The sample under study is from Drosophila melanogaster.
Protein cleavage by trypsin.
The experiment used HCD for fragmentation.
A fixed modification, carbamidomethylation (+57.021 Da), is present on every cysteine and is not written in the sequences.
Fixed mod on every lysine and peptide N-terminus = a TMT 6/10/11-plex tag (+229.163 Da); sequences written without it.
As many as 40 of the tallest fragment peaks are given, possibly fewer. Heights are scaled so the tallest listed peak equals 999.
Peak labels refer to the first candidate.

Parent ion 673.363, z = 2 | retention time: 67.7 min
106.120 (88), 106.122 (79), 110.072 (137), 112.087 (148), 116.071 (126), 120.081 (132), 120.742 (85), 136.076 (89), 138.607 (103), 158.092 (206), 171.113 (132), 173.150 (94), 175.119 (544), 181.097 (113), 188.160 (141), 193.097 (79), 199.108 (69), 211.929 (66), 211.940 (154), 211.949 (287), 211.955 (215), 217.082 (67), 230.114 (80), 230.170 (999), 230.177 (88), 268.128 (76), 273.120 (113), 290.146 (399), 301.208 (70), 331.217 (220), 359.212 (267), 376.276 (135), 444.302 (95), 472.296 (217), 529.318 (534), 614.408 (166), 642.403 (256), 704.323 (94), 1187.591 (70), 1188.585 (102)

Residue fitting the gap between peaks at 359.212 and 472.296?
Subtraction gives 113.084, which matches the residue mass of leucine or isoleucine (L/I) (113.084).

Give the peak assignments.
175.119 y1, 290.146 y2, 704.323 y6, 359.212 b1, 472.296 b2, 529.318 b3, 642.403 b4, 158.092 y1-NH3, 273.120 y2-NH3, 331.217 a1, 444.302 a2, 614.408 a4, 171.113 internal LG, 181.097 internal PT-H2O, 199.108 internal PT, 217.082 internal SE, 112.087 R-NH3 immonium, 230.170 cleaved tag

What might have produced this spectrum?
ELGLPTSEDR
Probability: 0.99

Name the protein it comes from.
Nuclear migration protein nudC (nudC, Q9VVA6), residues 299 to 308.

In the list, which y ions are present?
y1, y2 and y6.

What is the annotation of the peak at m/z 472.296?
Peak m/z 472.296 -> b2: the first 2 residues (EL), charge 1+.